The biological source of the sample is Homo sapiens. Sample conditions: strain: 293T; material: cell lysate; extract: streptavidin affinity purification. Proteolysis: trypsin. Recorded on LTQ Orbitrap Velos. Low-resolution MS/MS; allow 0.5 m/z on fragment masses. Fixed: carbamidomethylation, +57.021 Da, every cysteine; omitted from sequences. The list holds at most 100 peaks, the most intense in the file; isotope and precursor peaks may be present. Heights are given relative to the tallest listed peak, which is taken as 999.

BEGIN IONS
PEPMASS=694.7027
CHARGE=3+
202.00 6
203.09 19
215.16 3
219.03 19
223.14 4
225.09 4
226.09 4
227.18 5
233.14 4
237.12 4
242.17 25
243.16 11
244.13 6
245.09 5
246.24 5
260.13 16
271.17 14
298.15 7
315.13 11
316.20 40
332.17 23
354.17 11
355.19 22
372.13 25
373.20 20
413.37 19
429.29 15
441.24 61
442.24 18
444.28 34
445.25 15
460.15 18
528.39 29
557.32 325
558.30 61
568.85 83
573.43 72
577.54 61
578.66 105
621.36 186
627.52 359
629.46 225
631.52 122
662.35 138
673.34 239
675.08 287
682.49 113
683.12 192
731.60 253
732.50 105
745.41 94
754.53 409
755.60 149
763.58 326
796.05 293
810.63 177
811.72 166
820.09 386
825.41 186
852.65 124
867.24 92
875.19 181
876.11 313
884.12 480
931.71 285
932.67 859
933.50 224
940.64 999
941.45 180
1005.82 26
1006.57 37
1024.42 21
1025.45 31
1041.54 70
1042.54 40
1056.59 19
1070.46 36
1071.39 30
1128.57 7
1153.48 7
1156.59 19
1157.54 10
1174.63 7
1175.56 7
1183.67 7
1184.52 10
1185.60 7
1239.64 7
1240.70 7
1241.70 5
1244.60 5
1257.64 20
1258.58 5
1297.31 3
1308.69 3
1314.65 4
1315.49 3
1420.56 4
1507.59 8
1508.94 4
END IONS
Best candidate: AMLQLLQDKDTYSW[Oxidation]LLK (confidence 75%)
Explained peaks: 662.35: y5, 825.41: y6, 763.58: y12++, 820.09: y13++, 884.12: y14++, 940.64: y15++, 627.52: y15+++, 1005.82: y16++, 316.20: b3, 444.28: b4, 557.32: b5, 578.66: b10++, 629.46: b11++, 754.53: b13++, 242.17: y2-H2O, 355.19: y3-H2O, 875.19: y14-H2O++, 931.71: y15-H2O++, 745.41: b13-H2O++